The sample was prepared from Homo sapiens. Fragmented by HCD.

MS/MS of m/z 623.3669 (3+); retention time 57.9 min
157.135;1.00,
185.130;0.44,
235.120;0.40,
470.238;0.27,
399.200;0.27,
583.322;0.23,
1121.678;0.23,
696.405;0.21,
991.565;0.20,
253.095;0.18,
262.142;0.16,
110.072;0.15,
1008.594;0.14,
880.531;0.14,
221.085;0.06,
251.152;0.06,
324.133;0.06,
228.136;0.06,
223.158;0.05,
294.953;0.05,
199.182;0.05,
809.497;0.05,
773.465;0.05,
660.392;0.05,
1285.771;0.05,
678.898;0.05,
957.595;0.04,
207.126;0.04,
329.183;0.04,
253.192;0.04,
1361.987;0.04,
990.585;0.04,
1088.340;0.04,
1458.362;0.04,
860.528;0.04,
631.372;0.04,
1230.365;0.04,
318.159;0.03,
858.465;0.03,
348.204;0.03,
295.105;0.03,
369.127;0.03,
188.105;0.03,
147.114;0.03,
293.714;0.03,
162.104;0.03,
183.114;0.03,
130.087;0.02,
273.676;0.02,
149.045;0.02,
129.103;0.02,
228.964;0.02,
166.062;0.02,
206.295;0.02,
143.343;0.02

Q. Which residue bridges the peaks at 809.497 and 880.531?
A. The spacing of 71.034 matches alanine (A), whose residue mass is 71.037.

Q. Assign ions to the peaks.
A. y1 +K 147.11 | y2 +D 262.14 | y3 +H 399.20 | y4 +A 470.24 | y5 +L 583.32 | y6 +L 696.41 | y7 +L 809.50 | y8 +A 880.53 | y9 +Q 1008.59 | y10 +I 1121.68 | b2 +AL 185.13 | b12 1285.77 | y1-H2O 129.10 | y1-NH3 130.09 | y9-H2O 990.59 | y9-NH3 991.57 | a2 157.14 | internal PH-CO 207.13 | internal HI-CO 223.16 | internal LN 228.14 | internal PH 235.12 | internal HI 251.15 | internal HD 253.10 | internal AHD 324.13 | internal LNT 329.18 | internal PHI 348.20 | internal PHIQAL 660.39 | imm. H 110.07

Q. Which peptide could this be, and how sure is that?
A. ALLNTPHIQALLLAHDK (confident)